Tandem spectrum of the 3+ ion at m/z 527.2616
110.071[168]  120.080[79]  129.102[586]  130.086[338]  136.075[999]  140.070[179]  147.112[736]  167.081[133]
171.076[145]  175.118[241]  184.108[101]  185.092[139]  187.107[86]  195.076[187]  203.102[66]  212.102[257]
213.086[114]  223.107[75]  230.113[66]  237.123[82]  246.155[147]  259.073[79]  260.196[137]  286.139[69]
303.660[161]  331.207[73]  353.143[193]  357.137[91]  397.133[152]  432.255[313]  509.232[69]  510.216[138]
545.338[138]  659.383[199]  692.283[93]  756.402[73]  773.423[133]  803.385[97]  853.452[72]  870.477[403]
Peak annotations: 175.118 = y1; 246.155 = y2; 432.255 = y3; 545.338 = y4; 659.383 = y5; 773.423 = y6; 870.477 = y7; 230.113 = b2; 756.402 = y6-NH3; 853.452 = y7-NH3; 212.102 = b2-H2O; 213.086 = b2-NH3; 692.283 = b6-H2O; 136.075 = immonium Y
Peptide call: QTYSTEPNNLK[+58.0055]AR (75%); something unlisted (25%)
Measured neutral mass: 1578.763 Da

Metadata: Species in the dataset: Caenorhabditis elegans and Homo sapiens. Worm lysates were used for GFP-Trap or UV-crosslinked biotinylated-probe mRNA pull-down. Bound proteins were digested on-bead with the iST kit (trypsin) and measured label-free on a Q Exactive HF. The sample was digested using trypsin. Instrument used: Q Exactive HF. Fragmentation used: HCD.